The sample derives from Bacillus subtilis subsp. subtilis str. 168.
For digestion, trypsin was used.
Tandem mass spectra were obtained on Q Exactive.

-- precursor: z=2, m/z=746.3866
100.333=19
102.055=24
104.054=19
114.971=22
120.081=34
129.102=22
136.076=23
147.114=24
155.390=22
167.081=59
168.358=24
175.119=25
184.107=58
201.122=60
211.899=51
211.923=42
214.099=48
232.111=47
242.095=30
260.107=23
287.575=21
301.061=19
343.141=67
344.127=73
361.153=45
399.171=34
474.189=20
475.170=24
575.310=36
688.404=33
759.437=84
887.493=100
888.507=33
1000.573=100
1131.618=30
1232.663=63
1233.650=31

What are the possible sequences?
QMTMIQAITDALR
Confidence: almost certain, 99%

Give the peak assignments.
- imm. M, 104.054
- y1, 175.119
- a2, 232.111
- b2-H2O, 242.095
- b2, 260.107
- b3-H2O, 343.141
- b3-NH3, 344.127
- b3, 361.153
- b4-H2O, 474.189
- b4-NH3, 475.170
- y5, 575.310
- y6, 688.404
- y7, 759.437
- y8, 887.493
- y9, 1000.573
- y10, 1131.618
- y11, 1232.663

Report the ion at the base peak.
m/z 887.493 is labelled y8, which refers to the last 8 residues (QAITDALR), charge 1+.

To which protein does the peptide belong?
Pyruvate dehydrogenase E1 component subunit beta (pdhB, P21882), residues 3 to 15.

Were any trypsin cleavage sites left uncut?
The peptide contains none.

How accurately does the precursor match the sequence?
Error +0.1 ppm vs. calculated m/z 746.3865.